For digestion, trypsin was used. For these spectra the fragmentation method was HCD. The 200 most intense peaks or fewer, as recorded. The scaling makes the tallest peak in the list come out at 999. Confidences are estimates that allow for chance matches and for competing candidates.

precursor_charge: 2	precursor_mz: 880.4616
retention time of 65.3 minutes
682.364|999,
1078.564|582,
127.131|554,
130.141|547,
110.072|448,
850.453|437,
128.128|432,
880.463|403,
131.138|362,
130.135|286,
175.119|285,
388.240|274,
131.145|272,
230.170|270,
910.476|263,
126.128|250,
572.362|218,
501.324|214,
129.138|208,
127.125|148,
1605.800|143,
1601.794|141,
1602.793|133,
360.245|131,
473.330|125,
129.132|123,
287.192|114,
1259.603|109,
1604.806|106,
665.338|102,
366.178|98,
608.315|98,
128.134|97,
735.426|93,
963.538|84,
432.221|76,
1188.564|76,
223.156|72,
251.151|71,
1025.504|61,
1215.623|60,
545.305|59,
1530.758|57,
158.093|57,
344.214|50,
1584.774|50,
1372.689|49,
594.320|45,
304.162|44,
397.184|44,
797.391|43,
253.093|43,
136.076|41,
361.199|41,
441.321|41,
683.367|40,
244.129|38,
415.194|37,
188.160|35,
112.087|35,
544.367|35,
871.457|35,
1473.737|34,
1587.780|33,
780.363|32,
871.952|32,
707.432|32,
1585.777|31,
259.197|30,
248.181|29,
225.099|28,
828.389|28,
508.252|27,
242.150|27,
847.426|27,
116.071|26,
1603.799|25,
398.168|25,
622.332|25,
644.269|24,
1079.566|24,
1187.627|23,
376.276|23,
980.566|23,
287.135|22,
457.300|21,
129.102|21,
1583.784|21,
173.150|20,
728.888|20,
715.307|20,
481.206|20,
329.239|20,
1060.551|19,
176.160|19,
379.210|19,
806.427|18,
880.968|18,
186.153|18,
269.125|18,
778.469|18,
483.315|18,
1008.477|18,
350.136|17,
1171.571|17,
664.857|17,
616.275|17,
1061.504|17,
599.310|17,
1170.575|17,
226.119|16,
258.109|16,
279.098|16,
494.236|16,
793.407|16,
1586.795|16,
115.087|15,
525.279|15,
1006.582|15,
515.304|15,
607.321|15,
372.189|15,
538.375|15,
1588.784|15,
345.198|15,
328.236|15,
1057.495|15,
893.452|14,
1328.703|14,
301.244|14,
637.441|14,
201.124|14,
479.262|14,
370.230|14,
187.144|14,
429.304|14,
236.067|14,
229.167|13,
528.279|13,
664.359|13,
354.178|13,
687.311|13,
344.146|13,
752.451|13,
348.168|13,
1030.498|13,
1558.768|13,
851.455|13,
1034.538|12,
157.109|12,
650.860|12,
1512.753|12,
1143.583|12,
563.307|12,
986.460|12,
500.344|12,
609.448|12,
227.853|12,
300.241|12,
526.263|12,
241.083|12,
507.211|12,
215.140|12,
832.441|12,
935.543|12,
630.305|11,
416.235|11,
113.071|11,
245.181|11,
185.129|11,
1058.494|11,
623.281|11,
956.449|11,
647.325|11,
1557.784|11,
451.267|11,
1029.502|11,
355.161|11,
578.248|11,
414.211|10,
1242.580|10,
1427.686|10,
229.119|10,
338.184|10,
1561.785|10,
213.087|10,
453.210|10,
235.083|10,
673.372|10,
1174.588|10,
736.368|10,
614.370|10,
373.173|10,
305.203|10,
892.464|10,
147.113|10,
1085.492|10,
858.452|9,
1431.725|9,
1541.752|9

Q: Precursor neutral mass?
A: The value is 1758.909 Da, the product of (m/z − 1.00728) and 2.

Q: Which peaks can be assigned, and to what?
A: 175.119 y1 +R, 304.162 y2 +E, 432.221 y3 +Q, 545.305 y4 +I, 682.364 y5 +H, 797.391 y6 +D, 910.476 y7 +I, 1025.504 y8 +D, 1188.564 y9 +Y, 1259.603 y10 +A, 630.305 y10++, 1372.689 y11 +I, 1473.737 y12 +T, 287.192 b1 +[TMT6plex]-G, 388.240 b2 +T, 501.324 b3 +I, 572.362 b4 +A, 735.426 b5 +Y, 850.453 b6 +D, 963.538 b7 +I, 1078.564 b8 +D, 1215.623 b9 +H, 608.315 b9++, 1328.703 b10 +I, 664.857 b10++, 728.888 b11++ +Q, 793.407 b12++ +E, 157.109 y1-H2O, 158.093 y1-NH3, 287.135 y2-NH3, 414.211 y3-H2O, 415.194 y3-NH3, 528.279 y4-NH3, 664.359 y5-H2O, 665.338 y5-NH3, 780.363 y6-NH3, 892.464 y7-H2O, 893.452 y7-NH3, 1008.477 y8-NH3, 1242.580 y10-NH3, 370.230 b2-H2O, 483.315 b3-H2O, 832.441 b6-H2O, 1060.551 b8-H2O, 599.310 b9-H2O++, 259.197 a1, 360.245 a2, 473.330 a3, 544.367 a4, 707.432 a5, 935.543 a7, 1187.627 a9, 871.457 precursor-H2O++, 880.463 precursor++, 185.129 internal IA, 187.144 internal TI-CO, 201.124 internal DI-CO, 215.140 internal TI, 223.156 internal HI-CO, 225.099 internal DH-CO, 229.119 internal DI, 242.150 internal IQ, 251.151 internal HI, 253.093 internal DH, 258.109 internal QE, 279.098 internal YD, 344.146 internal DID, 350.136 internal AYD, 366.178 internal IDH, 379.210 internal HIQ, 479.262 internal IDHI, 481.206 internal DIDH, 494.236 internal DHIQ, 507.211 internal YDID, 508.252 internal HIQE, 110.072 immonium H, 112.087 immonium R-NH3, 136.076 immonium Y, 230.170 tag ion, 126.128 reporter ion, 127.125 reporter ion, 127.131 reporter ion, 128.128 reporter ion, 128.134 reporter ion, 129.132 reporter ion, 129.138 reporter ion, 130.135 reporter ion, 130.141 reporter ion, 131.138 reporter ion, 131.145 reporter ion, 683.367 y5 13C, 851.455 b6 13C, 871.952 precursor-H2O++ 13C, 880.968 precursor++ 13C, 1079.566 b8 13C

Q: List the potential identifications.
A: [TMT6plex]-GTIAYDIDHIQER - firm

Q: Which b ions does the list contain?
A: b1, b2, b3, b4, b5, b6, b7, b8, b9, b10, b11 and b12.

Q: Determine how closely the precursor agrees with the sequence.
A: The error is -1.0 ppm, given a calculated m/z of 880.4625.